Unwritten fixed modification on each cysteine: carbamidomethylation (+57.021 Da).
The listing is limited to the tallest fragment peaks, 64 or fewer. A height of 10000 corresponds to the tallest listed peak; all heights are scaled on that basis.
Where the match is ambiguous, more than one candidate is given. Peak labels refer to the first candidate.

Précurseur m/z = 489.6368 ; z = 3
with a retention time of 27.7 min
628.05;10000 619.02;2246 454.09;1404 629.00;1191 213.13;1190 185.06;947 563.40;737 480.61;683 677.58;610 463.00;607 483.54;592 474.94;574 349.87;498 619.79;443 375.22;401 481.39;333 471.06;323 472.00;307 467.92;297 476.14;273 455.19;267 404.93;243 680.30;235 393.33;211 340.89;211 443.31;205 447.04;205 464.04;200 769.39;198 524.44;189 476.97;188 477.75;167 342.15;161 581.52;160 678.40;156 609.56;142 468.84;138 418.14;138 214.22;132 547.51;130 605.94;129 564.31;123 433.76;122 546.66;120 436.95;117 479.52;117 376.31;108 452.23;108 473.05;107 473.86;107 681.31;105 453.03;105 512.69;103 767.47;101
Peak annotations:
- 375.22: y3
- 349.87: y6++
- 563.40: y10++
- 628.05: y11++
- 677.58: y12++
- 213.13: b2
- 443.31: b4
- 619.02: y11-H2O++
- 185.06: a2
- 376.31: y3 13C
Sequences that fit:
- LVETKPTPILSIR: almost certain
Precursor error: +1.2 ppm | Share of listed intensity explained: 59% | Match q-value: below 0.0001 | Observed mass: 1465.889 Da | Order not fixed by the main ion series: K5-T7, P8-L10, S11-R13

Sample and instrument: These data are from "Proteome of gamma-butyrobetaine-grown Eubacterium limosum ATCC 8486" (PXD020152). Sample organism: Eubacterium limosum. Sample conditions: strain: ATCC 8486; genome: CP019962.1; material: cells; treatment: gamma-butyrobetaine as growth substrate; dose: 50 mM; medium: defined anaerobic low salt medium. The sample was digested using trypsin. Acquisition was done on Orbitrap Fusion. Fragment masses are of low resolution, good to about 0.5 m/z.